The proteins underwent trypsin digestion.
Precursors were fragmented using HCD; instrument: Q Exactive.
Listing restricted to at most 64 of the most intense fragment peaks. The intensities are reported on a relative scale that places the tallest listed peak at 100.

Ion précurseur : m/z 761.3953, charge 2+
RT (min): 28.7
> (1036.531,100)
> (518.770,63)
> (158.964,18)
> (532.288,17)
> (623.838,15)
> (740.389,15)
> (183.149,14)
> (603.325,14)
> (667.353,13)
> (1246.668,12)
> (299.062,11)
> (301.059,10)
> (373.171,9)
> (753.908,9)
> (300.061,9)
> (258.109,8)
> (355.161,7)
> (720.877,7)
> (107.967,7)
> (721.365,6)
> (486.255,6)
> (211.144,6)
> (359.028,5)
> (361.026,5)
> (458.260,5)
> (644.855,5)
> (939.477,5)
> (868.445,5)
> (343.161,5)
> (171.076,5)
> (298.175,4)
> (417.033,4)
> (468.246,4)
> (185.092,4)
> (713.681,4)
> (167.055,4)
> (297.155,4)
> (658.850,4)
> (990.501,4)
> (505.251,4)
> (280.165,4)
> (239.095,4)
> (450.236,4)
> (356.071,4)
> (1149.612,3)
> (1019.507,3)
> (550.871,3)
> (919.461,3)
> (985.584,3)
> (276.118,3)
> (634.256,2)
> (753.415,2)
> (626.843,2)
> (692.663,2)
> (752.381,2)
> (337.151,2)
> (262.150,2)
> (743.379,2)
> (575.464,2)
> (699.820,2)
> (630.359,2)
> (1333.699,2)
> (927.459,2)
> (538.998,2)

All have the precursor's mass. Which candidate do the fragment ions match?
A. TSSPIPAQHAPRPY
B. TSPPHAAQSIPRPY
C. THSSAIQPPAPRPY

A, namely TSSPIPAQHAPRPY. Compare the matched b and y ions: 17 for A, 4 for B and 4 for C.

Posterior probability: 99%
Ion assignments: 1036.53 -> y9, 518.77 -> y9^2+, 532.29 -> y4, 623.84 -> y11^2+, 740.39 -> y6, 183.15 -> int. PI-CO, 603.33 -> y5, 667.35 -> y12^2+, 1246.67 -> y11, 373.17 -> b4, 258.11 -> b3-H2O, 355.16 -> b4-H2O, 486.26 -> b5, 211.14 -> int. PI, 458.26 -> a5, 939.48 -> y8, 868.45 -> y7, 171.08 -> b2-H2O, 298.18 -> int. SPI, 468.25 -> b5-H2O, 185.09 -> int. SP, 297.16 -> int. PAQ, 990.50 -> b10, 505.25 -> int. PAQHA, 280.17 -> int. SPI-H2O, 1149.61 -> y10, 1019.51 -> y9-NH3, 919.46 -> b9, 276.12 -> b3, 752.38 -> precursor-H2O^2+, 1333.70 -> y12